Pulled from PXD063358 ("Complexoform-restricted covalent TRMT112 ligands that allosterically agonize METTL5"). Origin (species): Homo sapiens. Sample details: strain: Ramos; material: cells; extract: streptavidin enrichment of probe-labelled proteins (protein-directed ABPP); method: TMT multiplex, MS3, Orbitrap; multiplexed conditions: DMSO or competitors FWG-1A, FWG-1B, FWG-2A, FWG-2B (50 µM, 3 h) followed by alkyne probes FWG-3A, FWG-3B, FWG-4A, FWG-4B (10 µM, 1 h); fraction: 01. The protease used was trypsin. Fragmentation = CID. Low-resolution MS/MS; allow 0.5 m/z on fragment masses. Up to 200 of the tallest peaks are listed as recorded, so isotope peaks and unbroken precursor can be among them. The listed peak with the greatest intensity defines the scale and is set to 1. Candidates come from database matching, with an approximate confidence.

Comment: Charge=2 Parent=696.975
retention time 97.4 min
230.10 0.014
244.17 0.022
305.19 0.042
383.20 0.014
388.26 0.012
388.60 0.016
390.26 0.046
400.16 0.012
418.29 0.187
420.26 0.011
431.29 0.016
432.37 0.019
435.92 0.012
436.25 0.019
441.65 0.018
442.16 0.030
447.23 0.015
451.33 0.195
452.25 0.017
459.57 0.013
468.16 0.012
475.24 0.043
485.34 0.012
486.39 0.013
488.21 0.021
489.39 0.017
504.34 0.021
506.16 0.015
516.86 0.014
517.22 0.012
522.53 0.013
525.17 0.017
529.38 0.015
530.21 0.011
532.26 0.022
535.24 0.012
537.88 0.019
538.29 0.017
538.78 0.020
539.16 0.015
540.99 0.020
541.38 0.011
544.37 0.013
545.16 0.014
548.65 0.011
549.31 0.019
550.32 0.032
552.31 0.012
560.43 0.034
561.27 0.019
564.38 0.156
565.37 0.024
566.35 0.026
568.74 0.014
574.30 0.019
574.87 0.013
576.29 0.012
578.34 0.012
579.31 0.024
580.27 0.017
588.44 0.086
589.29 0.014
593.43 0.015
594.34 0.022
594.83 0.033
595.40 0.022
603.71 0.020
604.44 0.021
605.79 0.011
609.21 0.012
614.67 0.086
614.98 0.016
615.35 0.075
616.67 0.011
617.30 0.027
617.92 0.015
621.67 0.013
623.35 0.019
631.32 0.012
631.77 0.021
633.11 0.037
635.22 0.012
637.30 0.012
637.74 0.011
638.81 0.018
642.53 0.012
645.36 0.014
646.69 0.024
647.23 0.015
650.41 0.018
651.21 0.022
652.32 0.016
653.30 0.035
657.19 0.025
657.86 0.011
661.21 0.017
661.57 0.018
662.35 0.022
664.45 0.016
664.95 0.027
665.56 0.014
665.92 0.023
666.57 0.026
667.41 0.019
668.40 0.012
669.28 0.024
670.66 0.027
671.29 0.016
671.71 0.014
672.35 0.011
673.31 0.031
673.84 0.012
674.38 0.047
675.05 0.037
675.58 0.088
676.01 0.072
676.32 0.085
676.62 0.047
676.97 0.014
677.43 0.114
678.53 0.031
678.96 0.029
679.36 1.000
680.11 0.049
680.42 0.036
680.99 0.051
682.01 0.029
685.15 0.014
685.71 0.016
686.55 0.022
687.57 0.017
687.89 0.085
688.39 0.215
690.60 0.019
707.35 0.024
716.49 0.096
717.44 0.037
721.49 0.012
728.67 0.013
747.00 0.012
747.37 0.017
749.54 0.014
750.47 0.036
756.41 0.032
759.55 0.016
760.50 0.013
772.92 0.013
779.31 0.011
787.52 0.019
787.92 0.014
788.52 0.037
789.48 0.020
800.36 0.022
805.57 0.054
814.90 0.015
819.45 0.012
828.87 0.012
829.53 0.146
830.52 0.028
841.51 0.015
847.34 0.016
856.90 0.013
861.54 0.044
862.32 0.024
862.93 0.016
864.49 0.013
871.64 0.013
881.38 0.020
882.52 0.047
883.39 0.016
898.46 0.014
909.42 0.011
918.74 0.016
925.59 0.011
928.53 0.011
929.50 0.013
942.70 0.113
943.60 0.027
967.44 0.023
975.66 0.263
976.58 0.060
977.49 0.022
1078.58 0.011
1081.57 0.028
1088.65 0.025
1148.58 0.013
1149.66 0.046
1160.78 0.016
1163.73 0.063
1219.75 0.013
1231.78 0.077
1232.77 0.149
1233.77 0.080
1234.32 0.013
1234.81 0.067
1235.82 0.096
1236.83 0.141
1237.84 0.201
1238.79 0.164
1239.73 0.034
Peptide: [TMTpro]-LGLQILK[TMTpro], probability 0.98
Formula: C53[13C]14H119N11[15N]4O15; Calculated monoisotopic mass: 1391.9361 Da; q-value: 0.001; Protein: Mucolipin-2 (MCOLN2, Q8IZK6); Species: Homo sapiens; Residues the ladder does not order: none
Annotated peaks: 390.26 [a1]; 418.29 [b1]; 451.33 [y1]; 452.25 [y1 M+1]; 475.24 [b2]; 560.43 [a3]; 564.38 [y2]; 565.37 [y2 M+1]; 588.44 [b3]; 589.29 [b3 M+1]; 677.43 [y3]; 678.53 [y3 M+1]; 687.89 [precursor-H2O²⁺]; 716.49 [b4]; 717.44 [b4 M+1]; 788.52 [y4-NH3]; 789.48 [y4-NH3 M+1]; 805.57 [y4]; 829.53 [b5]; 830.52 [b5 M+1]; 942.70 [b6]; 943.60 [b6 M+1]; 975.66 [y6]; 976.58 [y6 M+1]